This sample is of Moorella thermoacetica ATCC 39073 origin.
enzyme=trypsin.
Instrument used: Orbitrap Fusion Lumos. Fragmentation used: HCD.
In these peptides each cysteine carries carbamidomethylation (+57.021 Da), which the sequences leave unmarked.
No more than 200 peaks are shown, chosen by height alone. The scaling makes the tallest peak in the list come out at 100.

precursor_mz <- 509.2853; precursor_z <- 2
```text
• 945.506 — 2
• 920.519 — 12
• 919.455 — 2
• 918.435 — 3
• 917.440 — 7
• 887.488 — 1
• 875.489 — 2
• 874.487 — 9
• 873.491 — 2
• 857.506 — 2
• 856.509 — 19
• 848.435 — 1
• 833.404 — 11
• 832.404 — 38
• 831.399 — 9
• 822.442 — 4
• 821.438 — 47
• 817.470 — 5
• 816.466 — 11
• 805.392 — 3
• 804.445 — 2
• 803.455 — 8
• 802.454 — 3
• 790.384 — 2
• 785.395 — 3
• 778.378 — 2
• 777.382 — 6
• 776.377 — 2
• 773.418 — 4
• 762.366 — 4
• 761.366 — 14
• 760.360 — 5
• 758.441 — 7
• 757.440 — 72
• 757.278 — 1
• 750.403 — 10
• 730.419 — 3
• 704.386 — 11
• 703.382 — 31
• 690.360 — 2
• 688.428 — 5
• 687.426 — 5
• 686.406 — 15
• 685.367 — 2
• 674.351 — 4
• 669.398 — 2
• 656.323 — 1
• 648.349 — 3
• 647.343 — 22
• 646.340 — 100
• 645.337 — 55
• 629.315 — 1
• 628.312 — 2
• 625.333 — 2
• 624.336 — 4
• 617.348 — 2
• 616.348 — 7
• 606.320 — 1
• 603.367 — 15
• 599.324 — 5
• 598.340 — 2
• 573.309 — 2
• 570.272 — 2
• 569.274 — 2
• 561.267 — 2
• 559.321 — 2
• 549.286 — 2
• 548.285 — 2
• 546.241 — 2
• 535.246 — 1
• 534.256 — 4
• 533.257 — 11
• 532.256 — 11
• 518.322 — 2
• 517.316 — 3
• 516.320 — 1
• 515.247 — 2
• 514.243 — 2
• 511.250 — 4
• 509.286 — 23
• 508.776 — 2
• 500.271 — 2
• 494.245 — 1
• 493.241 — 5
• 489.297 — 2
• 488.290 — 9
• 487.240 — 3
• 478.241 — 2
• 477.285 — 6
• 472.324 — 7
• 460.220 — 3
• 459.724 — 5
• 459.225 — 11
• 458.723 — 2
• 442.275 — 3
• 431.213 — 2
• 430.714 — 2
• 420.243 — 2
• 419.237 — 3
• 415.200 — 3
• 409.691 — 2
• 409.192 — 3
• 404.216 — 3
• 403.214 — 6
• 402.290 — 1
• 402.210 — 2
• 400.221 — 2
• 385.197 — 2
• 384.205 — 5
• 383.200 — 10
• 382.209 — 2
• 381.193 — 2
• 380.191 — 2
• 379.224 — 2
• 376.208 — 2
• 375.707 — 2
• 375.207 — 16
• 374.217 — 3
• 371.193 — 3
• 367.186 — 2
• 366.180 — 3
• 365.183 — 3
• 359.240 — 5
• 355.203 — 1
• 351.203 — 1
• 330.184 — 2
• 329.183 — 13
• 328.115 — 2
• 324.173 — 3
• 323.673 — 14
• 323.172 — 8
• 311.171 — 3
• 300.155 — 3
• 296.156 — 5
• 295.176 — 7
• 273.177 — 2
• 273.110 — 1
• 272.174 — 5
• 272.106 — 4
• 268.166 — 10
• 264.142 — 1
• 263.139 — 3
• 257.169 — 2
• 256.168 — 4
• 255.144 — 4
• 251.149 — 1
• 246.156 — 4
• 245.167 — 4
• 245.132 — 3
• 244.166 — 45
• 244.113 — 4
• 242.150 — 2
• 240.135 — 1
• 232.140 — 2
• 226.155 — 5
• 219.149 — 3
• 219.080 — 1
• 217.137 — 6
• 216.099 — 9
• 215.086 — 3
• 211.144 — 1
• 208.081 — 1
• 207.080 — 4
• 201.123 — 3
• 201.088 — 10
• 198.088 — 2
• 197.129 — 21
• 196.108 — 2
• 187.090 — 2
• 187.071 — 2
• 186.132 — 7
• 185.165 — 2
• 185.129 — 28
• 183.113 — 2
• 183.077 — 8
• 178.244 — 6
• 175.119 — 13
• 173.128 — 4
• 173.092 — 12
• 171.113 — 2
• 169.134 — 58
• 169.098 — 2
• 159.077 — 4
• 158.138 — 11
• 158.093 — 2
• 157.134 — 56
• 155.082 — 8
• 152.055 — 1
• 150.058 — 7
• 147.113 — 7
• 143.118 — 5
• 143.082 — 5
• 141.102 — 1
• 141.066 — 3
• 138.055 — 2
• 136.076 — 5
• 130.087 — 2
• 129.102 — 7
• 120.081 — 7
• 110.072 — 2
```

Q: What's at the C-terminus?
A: That is arginine (R).

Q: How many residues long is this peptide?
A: Residue count: 9.

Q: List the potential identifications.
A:
* PVAM[Oxidation]MLLAR (0.99)

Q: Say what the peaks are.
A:
y1: 175.12
y2: 246.16
y3: 359.24
y4: 472.32
y5: 603.37
y6: 750.40
y7: 821.44
b2: 197.13
b3: 268.17
b4: 415.20
b5: 546.24
y1-NH3: 158.09
y6-CH4SO: 686.41
y7-CH4SO: 757.44
y8-CH4SO: 856.51
b4-CH4SO: 351.20
a2: 169.13
p-CH4SO 2+: 477.29
p 2+: 509.29
y7-CH4SO M+1: 758.44
y7 M+1: 822.44
y8-CH4SO M+1: 857.51

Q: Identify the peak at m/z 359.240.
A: That's y3 at m/z 359.240, in other words the last 3 residues (LAR), charge 1+.